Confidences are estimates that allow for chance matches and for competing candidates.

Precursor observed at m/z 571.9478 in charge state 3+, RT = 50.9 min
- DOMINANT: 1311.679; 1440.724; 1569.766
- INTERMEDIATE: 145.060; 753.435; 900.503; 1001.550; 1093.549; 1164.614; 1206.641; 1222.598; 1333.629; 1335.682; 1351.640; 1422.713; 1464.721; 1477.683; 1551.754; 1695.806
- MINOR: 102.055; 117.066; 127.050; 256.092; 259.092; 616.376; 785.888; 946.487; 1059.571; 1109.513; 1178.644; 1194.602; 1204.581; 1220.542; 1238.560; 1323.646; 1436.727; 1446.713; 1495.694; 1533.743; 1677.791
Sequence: GSEEFYTFHRQLIS
ID confidence: 99%
Could also be: -
Modifications: none
Elemental formula: C78H112N20O24
Precursor error: +3.3 ppm
Matched intensity: 66%
Neutral mass: 1712.822 Da
Residues whose order the peaks leave open: G1-S2, R10-L12, I13-S14
Labelled peaks:
  102.06 imm E
  117.07 a2
  127.05 b2-H2O
  145.06 b2
  256.09 b3-H2O
  259.09 EE internal
  616.38 y5
  753.44 y6
  900.50 y7
  1001.55 y8
  1164.61 y9
  1311.68 y10
  1422.71 y11-H2O
  1440.72 y11
  1477.68 b12-H2O
  1495.69 b12
  1551.75 y12-H2O
  1569.77 y12

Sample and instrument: Organism(s): Bos taurus. Prep note: protease digestion skipped.